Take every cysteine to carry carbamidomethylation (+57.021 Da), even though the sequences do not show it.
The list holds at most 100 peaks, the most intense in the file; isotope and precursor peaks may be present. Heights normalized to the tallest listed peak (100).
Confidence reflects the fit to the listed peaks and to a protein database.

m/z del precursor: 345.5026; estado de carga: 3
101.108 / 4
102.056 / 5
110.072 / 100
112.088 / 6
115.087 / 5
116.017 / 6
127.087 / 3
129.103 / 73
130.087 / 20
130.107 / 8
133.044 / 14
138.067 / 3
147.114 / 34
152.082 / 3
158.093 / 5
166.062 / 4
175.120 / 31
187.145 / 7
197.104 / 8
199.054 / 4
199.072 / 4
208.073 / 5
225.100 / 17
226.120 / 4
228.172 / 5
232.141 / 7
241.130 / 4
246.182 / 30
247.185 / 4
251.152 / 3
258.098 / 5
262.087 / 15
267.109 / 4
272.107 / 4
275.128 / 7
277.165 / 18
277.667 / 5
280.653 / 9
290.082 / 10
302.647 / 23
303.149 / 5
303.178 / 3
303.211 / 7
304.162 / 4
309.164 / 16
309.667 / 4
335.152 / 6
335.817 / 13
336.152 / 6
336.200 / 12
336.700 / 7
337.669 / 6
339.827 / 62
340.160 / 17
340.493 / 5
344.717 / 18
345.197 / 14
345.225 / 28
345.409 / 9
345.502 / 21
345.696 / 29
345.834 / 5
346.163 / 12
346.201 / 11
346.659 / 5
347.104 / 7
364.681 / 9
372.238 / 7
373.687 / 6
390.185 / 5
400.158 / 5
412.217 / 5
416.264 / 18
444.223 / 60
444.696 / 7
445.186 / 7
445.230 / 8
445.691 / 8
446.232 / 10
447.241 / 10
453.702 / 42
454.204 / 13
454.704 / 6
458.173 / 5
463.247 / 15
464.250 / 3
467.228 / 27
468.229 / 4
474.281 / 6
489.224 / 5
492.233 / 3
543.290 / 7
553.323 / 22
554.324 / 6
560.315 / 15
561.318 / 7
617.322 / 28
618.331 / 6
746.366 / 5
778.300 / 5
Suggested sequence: KCEGPCRK - 99%
Mods: only the fixed ones
Molecular formula: C40H71N15O13S2
Monoisotopic mass: 1033.4797 Da
Error: +6.0 ppm
Intensity explained: 38%
From protein: Epidermal growth factor receptor (EGFR, P00533)
Protein positions: 328-335
Species: Homo sapiens
Precursor neutral mass: 1033.486 Da
Fragment assignments: 101.108 (a(1)), 102.056 (imm(E)), 112.088 (imm(R-NH3)), 129.103 (y(1)-H2O), 130.087 (y(1)-NH3), 130.107 (y(1)-H2O isotope), 133.044 (imm(C(cam))), 147.114 (y(1)), 272.107 (b(2)-NH3), 280.653 (y(4)^2+), 309.164 (y(5)^2+), 309.667 (y(5)^2+ isotope), 339.827 (parent-NH3^3+), 340.160 (parent-NH3^3+ isotope), 340.493 (parent-NH3^3+ 2nd isotope), 345.502 (parent^3+), 345.834 (parent^3+ isotope), 347.104 (internal CEG), 364.681 (y(6)-H2O^2+), 373.687 (y(6)^2+), 390.185 (a(3)), 444.696 (b(7)^2+), 445.186 (y(7)-NH3^2+), 445.691 (y(7)-NH3^2+ isotope), 453.702 (y(7)^2+), 454.204 (y(7)^2+ isotope), 454.704 (y(7)^2+ 2nd isotope), 458.173 (b(4)-NH3), 463.247 (y(3)), 464.250 (y(3) isotope), 617.322 (y(5)), 618.331 (y(5) isotope), 746.366 (y(6))

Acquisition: Biological source: Homo sapiens. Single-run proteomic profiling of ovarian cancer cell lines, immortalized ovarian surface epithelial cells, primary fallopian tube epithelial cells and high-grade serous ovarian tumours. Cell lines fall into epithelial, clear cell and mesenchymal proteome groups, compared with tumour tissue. Sample details: material: cell line; clinical group: cervical cancer; strain: ME180. Proteins were digested with trypsin. Acquired with HCD fragmentation.